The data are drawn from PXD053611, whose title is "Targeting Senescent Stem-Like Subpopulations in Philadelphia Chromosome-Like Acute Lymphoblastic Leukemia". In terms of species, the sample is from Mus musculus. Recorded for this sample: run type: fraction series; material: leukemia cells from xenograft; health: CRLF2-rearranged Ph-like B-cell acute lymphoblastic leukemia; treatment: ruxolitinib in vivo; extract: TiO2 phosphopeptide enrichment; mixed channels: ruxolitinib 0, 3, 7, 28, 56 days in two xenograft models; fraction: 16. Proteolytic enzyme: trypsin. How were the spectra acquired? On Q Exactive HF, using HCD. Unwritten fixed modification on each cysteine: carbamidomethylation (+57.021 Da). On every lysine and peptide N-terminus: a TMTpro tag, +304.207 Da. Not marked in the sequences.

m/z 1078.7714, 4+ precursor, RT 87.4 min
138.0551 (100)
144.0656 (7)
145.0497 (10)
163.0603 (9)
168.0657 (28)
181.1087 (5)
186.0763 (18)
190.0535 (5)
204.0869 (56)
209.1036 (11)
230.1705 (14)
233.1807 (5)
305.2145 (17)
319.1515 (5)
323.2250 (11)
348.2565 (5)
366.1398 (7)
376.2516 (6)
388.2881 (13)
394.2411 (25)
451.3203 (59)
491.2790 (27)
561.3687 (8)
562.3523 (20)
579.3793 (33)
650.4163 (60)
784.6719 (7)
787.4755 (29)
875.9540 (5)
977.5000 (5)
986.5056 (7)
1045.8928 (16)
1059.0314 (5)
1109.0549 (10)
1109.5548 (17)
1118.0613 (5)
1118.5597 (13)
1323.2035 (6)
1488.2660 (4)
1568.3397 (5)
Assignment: no peptide assigned
Neutral mass: 4311.056 Da